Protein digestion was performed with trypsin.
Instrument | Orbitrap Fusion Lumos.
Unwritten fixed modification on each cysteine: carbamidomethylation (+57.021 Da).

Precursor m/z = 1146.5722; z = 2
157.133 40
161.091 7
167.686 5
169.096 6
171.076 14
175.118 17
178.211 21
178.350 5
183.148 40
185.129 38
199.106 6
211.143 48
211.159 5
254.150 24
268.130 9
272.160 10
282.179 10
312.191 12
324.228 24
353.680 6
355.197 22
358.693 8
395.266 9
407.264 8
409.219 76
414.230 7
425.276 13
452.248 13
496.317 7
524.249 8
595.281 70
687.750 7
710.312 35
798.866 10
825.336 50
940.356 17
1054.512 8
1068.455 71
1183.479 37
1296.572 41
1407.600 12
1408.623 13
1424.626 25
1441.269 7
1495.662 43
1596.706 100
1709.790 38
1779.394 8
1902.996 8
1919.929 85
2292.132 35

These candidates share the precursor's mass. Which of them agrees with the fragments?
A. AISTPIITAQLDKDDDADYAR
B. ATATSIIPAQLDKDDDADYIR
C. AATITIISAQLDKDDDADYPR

It's A: AISTPIITAQLDKDDDADYAR.

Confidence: 99%
Fragment assignments: 157.13 (a2); 175.12 (y1); 183.15 (int(PI-CO)); 185.13 (b2); 199.11 (int(TP)); 211.14 (int(PI)); 254.15 (b3-H2O); 272.16 (b3); 312.19 (int(TPI)); 324.23 (int(PII)); 355.20 (b4-H2O); 409.22 (y3); 425.28 (int(TPII)); 452.25 (b5-H2O); 524.25 (y4); 595.28 (y5); 710.31 (y6); 798.87 (y14++); 825.34 (y7); 940.36 (y8); 1054.51 (y19++); 1068.46 (y9); 1183.48 (y10); 1296.57 (y11); 1407.60 (y12-NH3); 1424.63 (y12); 1495.66 (y13); 1596.71 (y14); 1709.79 (y15); 1919.93 (y17); 2292.13 (p)